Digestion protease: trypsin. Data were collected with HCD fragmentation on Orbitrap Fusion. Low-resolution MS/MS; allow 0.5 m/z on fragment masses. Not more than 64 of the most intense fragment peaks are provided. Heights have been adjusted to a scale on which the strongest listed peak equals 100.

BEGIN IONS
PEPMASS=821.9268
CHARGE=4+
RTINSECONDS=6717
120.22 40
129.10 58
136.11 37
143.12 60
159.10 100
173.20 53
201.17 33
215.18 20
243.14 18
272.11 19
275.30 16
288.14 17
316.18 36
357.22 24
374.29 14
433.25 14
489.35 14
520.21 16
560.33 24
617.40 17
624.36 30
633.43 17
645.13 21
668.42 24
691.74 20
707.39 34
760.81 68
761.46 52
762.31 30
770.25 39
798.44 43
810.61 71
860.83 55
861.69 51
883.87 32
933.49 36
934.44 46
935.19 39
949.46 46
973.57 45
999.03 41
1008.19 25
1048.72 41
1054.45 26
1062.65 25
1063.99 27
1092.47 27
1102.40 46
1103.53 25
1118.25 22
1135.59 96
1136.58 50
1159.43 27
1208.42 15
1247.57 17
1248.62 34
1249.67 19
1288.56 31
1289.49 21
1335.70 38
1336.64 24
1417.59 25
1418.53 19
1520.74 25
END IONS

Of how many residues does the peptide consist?
It has 29 residues.

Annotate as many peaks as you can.
120.22 = imm(F), 129.10 = y1-H2O, 143.12 = a2, 159.10 = imm(W), 275.30 = y2, 357.22 = b3 or y3-NH3, 374.29 = y3, 489.35 = y4, 560.33 = y5, 633.43 = b5, 645.13 = b11++, 668.42 = y12++, 707.39 = y6, 760.81 = y14++, 810.61 = y15++, 860.83 = y16++, 934.44 = y17++, 949.46 = y8, 973.57 = b8, 999.03 = y18++, 1048.72 = y9, 1063.99 = y19++, 1092.47 = y20++, 1102.40 = b9, 1103.53 = b9 isotope, 1135.59 = y10, 1136.58 = y10 isotope, 1159.43 = b10, 1248.62 = y11 or y23++, 1288.56 = b11, 1289.49 = b11 isotope, 1335.70 = y12, 1336.64 = y12 isotope, 1417.59 = b12, 1418.53 = b12 isotope, 1520.74 = y14

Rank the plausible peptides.
GLWEFRLAEGEEFTVGQSISVELFADVKK, 99%